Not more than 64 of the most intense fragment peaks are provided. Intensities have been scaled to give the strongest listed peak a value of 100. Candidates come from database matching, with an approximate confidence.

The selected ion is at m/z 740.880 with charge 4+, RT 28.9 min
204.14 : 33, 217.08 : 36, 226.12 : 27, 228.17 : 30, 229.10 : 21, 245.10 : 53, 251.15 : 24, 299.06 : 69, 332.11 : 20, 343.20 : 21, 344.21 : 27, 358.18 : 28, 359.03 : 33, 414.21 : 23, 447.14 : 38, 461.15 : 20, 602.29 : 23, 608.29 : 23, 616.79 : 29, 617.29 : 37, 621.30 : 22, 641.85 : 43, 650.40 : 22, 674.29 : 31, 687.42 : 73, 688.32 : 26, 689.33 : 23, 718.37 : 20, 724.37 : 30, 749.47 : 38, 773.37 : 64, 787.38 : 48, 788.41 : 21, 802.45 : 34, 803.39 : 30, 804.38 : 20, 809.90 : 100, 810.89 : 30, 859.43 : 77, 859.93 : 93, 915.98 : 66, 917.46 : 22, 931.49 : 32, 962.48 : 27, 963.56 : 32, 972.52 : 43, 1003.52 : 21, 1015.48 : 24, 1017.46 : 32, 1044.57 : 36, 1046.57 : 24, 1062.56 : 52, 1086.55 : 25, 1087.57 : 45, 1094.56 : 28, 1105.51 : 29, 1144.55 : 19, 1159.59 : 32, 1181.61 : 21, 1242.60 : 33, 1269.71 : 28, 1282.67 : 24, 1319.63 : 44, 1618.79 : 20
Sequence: VKDTDDVPM[Oxidation]ILVGNKC[Carbamidomethyl]DLEDERVVGK
Confidence: very likely, 90%
Other candidates: none found
Modified residues: oxidation on M9 and carbamidomethylation on C16; Formula: C124H210N34O45S2; Monoisotopic mass: 2959.4631 Da; Explained intensity: 49%; Bond coverage: 16 of 25; Observed mass: 2959.491 Da
Peaks accounted for:
- 809.90: y14++
- 859.93: y15++ isotope
- 859.43: y15++
- 687.42: y6
- 915.98: y16++
- 773.37: b7
- 1062.56: y19-CH4SO++
- 1319.63: y11
- 972.52: y17++
- 447.14: int. DTDD
- 1044.57: y9
- 802.45: y7
- 204.14: y2
- 1159.59: y10
- 931.49: y8
- 1017.46: b9
- 674.29: b6
- 228.17: b2
- 724.37: y12++
- 1094.56: y19++
- 358.18: int. PM[Oxidation]I
- 344.21: y6++
- 343.20: b3
- 332.11: int. DTD
- 1618.79: y14

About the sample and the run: Taxonomy: Homo sapiens. Conditions of this sample: material: lung tissue; clinical group: adjacent non-tumor lung; method: label-free LC-MS/MS, Q Exactive, basic reversed-phase fractionation; fraction: bRPLC fraction 12. For digestion, trypsin was used. Fragmentation was carried out by HCD.